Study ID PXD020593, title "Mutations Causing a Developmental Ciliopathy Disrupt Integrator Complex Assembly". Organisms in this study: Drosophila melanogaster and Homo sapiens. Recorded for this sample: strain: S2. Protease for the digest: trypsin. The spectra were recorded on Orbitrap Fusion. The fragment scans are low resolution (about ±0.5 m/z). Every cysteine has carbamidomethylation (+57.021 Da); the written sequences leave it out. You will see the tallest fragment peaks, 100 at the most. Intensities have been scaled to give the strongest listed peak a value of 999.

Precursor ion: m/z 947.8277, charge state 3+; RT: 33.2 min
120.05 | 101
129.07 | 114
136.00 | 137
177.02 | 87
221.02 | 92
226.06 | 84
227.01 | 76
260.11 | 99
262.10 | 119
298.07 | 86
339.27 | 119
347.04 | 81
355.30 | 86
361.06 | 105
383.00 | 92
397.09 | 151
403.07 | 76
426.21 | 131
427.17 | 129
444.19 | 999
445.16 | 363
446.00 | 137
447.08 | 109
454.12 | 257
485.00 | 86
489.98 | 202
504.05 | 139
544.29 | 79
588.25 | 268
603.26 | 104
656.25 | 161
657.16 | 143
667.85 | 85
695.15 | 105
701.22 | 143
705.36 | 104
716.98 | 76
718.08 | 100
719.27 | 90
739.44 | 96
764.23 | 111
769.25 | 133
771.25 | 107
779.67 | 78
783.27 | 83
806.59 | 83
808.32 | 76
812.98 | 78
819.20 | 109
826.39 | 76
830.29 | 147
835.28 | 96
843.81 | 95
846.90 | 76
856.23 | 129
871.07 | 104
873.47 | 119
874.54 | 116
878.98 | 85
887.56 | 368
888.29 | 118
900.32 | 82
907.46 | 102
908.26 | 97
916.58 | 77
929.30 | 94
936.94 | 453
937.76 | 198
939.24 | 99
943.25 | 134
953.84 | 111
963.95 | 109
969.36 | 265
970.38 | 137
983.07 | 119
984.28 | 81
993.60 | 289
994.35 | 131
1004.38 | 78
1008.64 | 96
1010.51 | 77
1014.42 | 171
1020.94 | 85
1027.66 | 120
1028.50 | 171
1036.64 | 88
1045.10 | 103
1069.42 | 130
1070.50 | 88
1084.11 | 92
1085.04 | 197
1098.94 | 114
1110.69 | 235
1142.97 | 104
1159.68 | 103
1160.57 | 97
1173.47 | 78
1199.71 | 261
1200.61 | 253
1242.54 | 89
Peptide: GFGYVELEN[Deamidated]REDLIHVLSLPDPSIK
Match probability: 85%
Next best: none
Modified residues: deamidation on N9
Calculated mass: 2840.4596 Da
Mass error: +0.6 ppm
Explained intensity: 34%
Cleavages seen: 11 of 24
Source protein: Eukaryotic initiation factor 4B (eIF4B, Q7PLL3)
Observed mass: 2840.461 Da
Order not shown by the fragments: G1-G3, Y4-V5, E6-N9, R10-H15, P20-D21, I24-K25
Assignments: 120.05 imm(F) | 129.07 y1-H2O | 136.00 imm(Y) | 177.02 a2 | 260.11 y2 | 262.10 b3 | 347.04 y3 | 426.21 y4-H2O | 444.19 y4 | 445.16 y4 isotope | 656.25 y6 | 769.25 y7 | 856.23 y8 | 887.56 b15^2 | 916.58 y16^2 | 936.94 b16^2 | 969.36 y9 | 970.38 y9 isotope | 993.60 b17^2 | 1010.51 b9 | 1159.68 y20^2 | 1199.71 b21^2